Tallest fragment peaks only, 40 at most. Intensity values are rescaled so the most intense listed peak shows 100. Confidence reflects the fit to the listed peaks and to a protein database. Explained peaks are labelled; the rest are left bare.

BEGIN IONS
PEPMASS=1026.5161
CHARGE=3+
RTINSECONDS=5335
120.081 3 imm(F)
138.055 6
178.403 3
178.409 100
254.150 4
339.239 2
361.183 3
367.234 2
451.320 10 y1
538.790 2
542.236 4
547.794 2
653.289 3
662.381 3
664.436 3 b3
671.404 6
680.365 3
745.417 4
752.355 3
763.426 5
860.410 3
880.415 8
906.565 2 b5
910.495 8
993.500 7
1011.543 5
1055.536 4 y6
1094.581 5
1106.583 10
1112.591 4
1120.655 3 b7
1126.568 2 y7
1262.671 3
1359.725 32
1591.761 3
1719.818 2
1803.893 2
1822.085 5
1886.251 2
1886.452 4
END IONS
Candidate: (+304.21)-VIFLEVDVDDC(+57.02)QDVASEC(+57.02)EVK(+304.21) (confidence 0.90)
Modified residues: a TMTpro tag on the N-terminus, carbamidomethylation on C11, carbamidomethylation on C18 and a TMTpro tag on K21
Calculated mass: 3076.5230 Da
Mass error: +1.1 ppm
Matched intensity: 9%
Bonds covered: 6 of 20
Protein: Thioredoxin (TXN, P10599)
Position in protein: 52-72
Peptide ends: one end was not made by the enzyme
Order not fixed by the main ion series: V1-F3, L4-E5, V6-D7, V8-V14, S16-V20

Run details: This sample is of Homo sapiens origin. Conditions of this sample: strain: HCT116; material: cell lysate; extract: soluble fraction after 48-58 °C heat gradient; multiplexed treatments: water control, O-acetyl-ADP-ribose, ADP-ribose, nicotinamide, NAD, AMP (1 mM each). Enzyme: trypsin. Instrument: Orbitrap Fusion Lumos (fragmentation by HCD).